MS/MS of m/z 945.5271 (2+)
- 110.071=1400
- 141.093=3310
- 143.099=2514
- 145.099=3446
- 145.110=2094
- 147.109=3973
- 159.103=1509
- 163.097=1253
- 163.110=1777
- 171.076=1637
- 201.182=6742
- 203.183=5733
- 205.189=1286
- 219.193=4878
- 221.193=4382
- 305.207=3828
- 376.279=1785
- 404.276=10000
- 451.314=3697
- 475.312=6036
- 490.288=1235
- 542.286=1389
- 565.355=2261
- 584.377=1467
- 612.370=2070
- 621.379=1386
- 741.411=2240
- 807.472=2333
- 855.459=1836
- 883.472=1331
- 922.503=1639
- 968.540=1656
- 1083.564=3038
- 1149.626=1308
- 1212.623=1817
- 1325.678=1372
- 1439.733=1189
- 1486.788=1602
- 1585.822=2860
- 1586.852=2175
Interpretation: [iTRAQ8plex]-VAHENIDEINK[iTRAQ8plex]
ID confidence: very high
Modified residues: an iTRAQ 8-plex tag on the N-terminus and an iTRAQ 8-plex tag on K11
Theoretical neutral mass: 1889.0468 Da
Mass error: -3.8 ppm
Share of listed intensity explained: 50%
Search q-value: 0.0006
Neutral mass: 1889.040 Da
Stretches of unproven order: none
What each peak is: immonium H at 110.071 | whole tag at 305.207 | a1 at 376.279 | b1 at 404.276 | y1 at 451.314 | b2 at 475.312 | b7++ at 542.286 | y2 at 565.355 | a3 at 584.377 | b3 at 612.370 | b4 at 741.411 | y4 at 807.472 | b5 at 855.459 | y5 at 922.503 | b6 at 968.540 | b7 at 1083.564 | y7 at 1149.626 | b8 at 1212.623 | b9 at 1325.678 | b10 at 1439.733 | y10 at 1486.788

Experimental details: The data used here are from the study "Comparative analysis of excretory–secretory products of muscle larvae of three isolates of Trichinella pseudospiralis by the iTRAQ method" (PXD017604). Sample organism: Trichinella pseudospiralis. Conditions of this sample: material: excretory-secretory products of muscle larvae; time: muscle larva stage; isolates mixed: USA, Australia, Russia (2 channels each). Peptides were produced with trypsin as the protease. Note that the instrument was Q Exactive.